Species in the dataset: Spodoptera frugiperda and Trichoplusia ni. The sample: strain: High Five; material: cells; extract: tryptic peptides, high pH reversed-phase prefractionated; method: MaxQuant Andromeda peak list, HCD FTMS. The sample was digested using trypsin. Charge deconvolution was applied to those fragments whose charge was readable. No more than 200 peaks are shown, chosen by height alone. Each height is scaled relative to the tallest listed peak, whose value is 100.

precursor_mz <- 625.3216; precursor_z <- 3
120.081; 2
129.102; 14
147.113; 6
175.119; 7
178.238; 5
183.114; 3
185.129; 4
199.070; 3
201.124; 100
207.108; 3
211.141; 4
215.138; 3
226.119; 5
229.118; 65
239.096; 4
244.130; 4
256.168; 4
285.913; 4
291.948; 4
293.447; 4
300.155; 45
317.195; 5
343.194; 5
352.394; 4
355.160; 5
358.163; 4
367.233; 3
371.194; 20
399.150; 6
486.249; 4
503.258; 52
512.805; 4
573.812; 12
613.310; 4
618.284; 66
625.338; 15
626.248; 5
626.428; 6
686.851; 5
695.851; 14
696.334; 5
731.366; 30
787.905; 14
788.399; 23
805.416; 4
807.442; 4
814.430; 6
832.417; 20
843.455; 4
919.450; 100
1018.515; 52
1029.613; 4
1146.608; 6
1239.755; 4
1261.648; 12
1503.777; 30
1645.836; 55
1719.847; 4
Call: DLAALEDKVSTLDGEAAR [99%]
Formula: C78H132N22O31 | Share of listed intensity explained: 81% | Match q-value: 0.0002 | Order not fixed by the main ion series: D1-L2, G14-E15
Peaks accounted for: 175.119 -> y1+; 185.129 -> internal-LA; 201.124 -> a2+; 215.138 -> internal-TL; 229.118 -> b2+; 244.130 -> internal-DK; 256.168 -> internal-LAA; 300.155 -> b3+; 317.195 -> y3+; 358.163 -> internal-LED; 371.194 -> b4+; 503.258 -> y5+; 573.812 -> y11++; 613.310 -> b6+; 618.284 -> y6+; 686.851 -> y13-H2O++; 695.851 -> y13++; 731.366 -> y7+; 787.905 -> y15++; 814.430 -> y16-H2O++; 832.417 -> y8+; 919.450 -> y9+; 1018.515 -> y10+; 1146.608 -> y11+; 1261.648 -> y12+; 1503.777 -> y14+; 1645.836 -> y16+